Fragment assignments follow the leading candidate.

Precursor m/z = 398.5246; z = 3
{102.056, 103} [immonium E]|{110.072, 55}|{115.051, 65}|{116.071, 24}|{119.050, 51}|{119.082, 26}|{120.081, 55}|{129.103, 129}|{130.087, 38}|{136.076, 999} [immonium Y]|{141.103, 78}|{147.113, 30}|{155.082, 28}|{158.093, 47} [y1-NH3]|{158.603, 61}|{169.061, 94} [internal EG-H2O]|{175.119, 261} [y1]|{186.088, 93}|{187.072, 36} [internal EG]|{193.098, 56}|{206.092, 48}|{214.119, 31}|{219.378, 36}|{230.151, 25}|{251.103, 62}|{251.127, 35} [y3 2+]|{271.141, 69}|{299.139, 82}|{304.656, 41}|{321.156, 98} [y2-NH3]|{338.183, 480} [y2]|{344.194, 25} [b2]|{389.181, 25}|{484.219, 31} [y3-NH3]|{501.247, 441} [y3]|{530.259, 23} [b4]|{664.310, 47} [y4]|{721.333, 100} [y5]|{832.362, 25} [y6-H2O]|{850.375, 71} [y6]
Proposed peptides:
  TK[GG]EGYYYR (prob. 99%)
Mods: a diglycine remnant of ubiquitin on K2
Formula: C54H76N14O17
Calculated mass: 1192.5513 Da
Mass error: +0.6 ppm
Protein match: Asparagine synthetase [glutamine-hydrolyzing] (ASNS, P08243)
Species: Homo sapiens
Observed mass: 1192.552 Da

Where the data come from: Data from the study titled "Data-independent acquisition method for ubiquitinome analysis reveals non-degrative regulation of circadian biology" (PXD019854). Sample species: Homo sapiens. Sample conditions: strain: U2OS; material: cells; treatment: MG132 (proteasome inhibitor); dose: 10 µM; time: 4 h; medium: DMEM with 10% fetal bovine serum; extract: diGly (K-ε-GG) antibody enrichment; fraction: pool P2. Proteins were proteolysed with trypsin. The spectra come from Q Exactive, and fragmentation was by HCD.